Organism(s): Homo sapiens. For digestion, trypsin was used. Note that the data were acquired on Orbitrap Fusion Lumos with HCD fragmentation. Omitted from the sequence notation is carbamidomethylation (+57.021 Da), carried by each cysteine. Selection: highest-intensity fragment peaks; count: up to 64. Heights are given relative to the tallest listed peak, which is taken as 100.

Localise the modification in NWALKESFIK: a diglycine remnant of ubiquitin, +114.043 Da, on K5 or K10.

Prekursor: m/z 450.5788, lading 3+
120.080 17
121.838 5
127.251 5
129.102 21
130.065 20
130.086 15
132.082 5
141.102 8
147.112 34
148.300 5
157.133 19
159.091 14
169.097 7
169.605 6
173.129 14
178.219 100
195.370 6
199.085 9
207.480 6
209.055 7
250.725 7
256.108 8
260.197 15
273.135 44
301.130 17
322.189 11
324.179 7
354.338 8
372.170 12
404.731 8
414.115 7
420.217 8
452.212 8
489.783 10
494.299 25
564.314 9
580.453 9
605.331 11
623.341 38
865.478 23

A modification at K5 accounts for y_1 at 147.112, y_4 at 494.299 and y_5 at 623.341, whereas one at K10 does not. The modification lies on K5, hence NWALK(gg)ESFIK.

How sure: 0.99
Assignments: 120.080 is immonium F | 129.102 is y_1-H2O | 130.086 is y_1-NH3 | 147.112 is y_1 | 159.091 is immonium W | 260.197 is y_2 | 273.135 is a_2 | 301.130 is b_2 | 372.170 is b_3 | 489.783 is y_7^2 | 494.299 is y_4 | 605.331 is y_5-H2O | 623.341 is y_5 | 865.478 is y_6